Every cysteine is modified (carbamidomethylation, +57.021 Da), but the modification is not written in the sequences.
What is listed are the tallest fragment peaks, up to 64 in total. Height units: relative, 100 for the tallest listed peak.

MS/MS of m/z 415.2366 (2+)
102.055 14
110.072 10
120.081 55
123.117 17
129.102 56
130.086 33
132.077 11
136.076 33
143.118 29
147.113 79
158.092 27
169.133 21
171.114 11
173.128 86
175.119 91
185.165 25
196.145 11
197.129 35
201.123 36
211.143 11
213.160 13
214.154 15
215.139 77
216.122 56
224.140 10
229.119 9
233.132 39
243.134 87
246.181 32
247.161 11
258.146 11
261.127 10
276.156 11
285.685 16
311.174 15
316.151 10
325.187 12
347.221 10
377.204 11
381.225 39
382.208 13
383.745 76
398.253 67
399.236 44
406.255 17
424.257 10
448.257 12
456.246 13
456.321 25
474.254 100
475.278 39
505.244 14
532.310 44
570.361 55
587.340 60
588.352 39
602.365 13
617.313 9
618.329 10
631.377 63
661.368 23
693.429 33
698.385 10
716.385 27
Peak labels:
147.113,y1 +K
276.156,y2 +E
377.204,y3 +T
474.254,y4 +P
587.340,y5 +I
716.385,y6 +E
243.134,b2 +LE
129.102,y1-18
130.086,y1-17
258.146,y2-18
456.246,y4-18
229.119,y4-17(2+)
698.385,y6-18
215.139,a2
102.055,Imm-E
Rank 1: LEIPTEK
Probability: 0.99
Precursor error: -0.8 ppm
Backbone bonds with an ion: 6 of 6
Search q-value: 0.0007
Protein match: Beta-ketoacyl-[acyl-carrier-protein] synthase III (fabH, A0AAQ0LRZ4)
Protein's organism: Bacteroides intestinalis
Measured neutral mass: 828.459 Da
Stretches of unproven order: none

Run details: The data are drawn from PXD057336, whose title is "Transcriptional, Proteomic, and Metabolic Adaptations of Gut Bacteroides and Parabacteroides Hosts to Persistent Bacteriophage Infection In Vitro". The enzyme used for digestion was trypsin. MS/MS on Orbitrap Exploris 480, fragmentation by HCD.